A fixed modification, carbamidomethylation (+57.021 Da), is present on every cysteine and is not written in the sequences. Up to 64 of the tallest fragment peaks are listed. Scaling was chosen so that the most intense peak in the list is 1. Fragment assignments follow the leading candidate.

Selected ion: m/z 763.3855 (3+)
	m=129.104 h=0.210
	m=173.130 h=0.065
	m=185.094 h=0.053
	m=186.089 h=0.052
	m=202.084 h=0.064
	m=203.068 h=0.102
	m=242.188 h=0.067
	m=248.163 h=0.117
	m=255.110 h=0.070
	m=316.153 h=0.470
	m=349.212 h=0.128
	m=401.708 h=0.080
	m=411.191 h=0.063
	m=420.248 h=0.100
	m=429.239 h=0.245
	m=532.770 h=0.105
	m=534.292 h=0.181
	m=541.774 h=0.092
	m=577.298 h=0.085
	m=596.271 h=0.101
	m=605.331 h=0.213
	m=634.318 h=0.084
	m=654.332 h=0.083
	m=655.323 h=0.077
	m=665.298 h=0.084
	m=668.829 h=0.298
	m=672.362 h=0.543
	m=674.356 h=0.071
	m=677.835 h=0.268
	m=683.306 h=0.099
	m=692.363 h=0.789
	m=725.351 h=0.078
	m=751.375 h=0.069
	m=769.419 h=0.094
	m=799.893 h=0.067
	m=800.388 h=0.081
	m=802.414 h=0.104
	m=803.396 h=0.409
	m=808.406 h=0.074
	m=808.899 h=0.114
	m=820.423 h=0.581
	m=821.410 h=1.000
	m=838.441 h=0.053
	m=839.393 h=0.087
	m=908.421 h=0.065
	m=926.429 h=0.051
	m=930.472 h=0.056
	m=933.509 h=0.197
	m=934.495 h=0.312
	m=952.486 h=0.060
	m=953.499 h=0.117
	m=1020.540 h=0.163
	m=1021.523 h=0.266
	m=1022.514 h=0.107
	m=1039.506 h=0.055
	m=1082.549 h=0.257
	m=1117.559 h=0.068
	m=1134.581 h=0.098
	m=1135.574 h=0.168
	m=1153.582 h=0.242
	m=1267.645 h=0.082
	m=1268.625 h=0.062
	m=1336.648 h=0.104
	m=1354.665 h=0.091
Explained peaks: {"y1-18": 129.104, "internal PS": 185.094, "internal AN": 186.089, "internal NS": 202.084, "b2": 203.068, "internal LK": 242.188, "y2": 248.163, "b3": 316.153, "y3": 349.212, "y8-18^2": 401.708, "internal PPSE": 411.191, "y4": 420.248, "b4": 429.239, "b10-18^2": 532.770, "y5": 534.292, "b10^2": 541.774, "b11^2": 577.298, "internal PPSEAN": 596.271, "y6": 605.331, "b12^2": 634.318, "b13-18^2": 668.829, "b6": 672.362, "y7-18": 674.356, "b13^2": 677.835, "y7": 692.363, "y15-17^2": 751.375, "b7": 769.419, "y16-17^2": 799.893, "y16-17^2+i": 800.388, "y8-18": 802.414, "y8-17": 803.396, "y16^2": 808.406, "y8": 820.423, "y9": 933.509, "b9": 953.499, "y10": 1020.540, "b10": 1082.549, "y11-17": 1117.559, "y11": 1134.581, "b11-18": 1135.574, "b11": 1153.582, "b13-18": 1336.648, "b13": 1354.665}
Proposed sequence: SDILKDPPSEANSIQSANATTK as its M+1 isotope, highly likely, 85% / anything else, less likely, 15%
Modified residues: none; Chemical formula: C95H159N27O38; Theoretical neutral mass: 2286.1339 Da; Intensity explained: 72%; Cleavages seen: 17 of 21; Protein: RING1 and YY1-binding protein (RYBP, Q8N488); Location: 115-136; Taxon: Homo sapiens; Precursor neutral mass: 2287.135 Da (M+1 peak)

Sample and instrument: Taxon: Homo sapiens. Protein cleavage by trypsin. Acquired with HCD fragmentation.